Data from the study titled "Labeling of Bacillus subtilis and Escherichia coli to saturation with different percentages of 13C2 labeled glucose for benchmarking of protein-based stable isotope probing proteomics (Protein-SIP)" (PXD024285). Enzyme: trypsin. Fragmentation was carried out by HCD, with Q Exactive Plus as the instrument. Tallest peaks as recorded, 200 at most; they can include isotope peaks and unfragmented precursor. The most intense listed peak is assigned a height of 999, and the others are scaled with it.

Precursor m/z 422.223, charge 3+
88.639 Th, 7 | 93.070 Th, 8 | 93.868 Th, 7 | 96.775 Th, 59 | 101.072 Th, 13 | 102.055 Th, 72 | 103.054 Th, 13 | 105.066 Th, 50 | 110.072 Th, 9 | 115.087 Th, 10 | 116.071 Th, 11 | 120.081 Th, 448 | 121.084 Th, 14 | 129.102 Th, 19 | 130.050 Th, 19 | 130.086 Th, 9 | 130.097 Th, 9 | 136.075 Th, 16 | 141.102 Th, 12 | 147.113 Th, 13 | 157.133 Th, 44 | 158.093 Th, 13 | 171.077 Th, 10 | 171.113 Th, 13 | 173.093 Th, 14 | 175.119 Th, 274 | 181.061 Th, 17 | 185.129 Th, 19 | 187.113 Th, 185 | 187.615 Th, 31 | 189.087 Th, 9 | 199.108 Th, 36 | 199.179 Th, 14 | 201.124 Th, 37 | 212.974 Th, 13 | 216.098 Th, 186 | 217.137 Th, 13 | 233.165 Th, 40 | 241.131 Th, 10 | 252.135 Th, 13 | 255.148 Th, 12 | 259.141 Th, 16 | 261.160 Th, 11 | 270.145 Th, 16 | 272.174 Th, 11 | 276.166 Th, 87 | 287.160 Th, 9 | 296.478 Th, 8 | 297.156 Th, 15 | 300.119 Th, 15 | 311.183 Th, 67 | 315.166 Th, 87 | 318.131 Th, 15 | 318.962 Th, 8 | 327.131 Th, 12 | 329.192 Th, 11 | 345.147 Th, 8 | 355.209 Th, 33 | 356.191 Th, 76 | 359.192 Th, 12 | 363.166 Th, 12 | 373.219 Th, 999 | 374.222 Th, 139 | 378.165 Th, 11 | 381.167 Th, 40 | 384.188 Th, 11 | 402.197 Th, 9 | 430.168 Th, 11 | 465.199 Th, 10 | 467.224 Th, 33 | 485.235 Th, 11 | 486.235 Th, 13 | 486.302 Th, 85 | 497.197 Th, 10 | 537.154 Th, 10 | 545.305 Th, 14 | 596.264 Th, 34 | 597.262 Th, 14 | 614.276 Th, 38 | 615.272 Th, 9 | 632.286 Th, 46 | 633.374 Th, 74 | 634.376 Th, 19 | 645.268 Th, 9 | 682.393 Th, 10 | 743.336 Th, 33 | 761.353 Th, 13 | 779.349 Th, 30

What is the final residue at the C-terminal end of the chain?
Residue: arginine (R).

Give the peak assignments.
imm Q = 101.072; imm E = 102.055; imm F = 120.081; imm F M+1 = 121.084; y1-NH3 = 158.093; ST-H2O internal = 171.077; PT-CO internal = 171.113; y1 = 175.119; y3++ = 187.113; y3++ M+1 = 187.615; ST internal = 189.087; PT internal = 199.108; b2 = 216.098; FI-CO internal = 233.165; y2-NH3 = 259.141; FI internal = 261.160; y2 = 276.166; b3-H2O = 297.156; STE-H2O internal = 300.119; b3 = 315.166; STE internal = 318.131; y3-H2O = 355.209; y3-NH3 = 356.191; y3 = 373.219; y3 M+1 = 374.222; TEF internal = 378.165; b4-H2O = 384.188; b4 = 402.197; STEF internal = 465.199; b5-H2O = 485.235; y4 = 486.302; b6-H2O = 614.276; b6 = 632.286; y5 = 633.374; y5 M+1 = 634.376; b7-H2O = 761.353; b7 = 779.349

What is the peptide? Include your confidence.
SQVSTEFIPTR - 0.99

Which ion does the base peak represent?
For m/z 373.219, the assignment is y3: the last 3 residues (PTR), charge 1+.

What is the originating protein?
Molybdenum cofactor biosynthesis protein B (moaB, P0AF00, Escherichia coli), residues 2 to 12.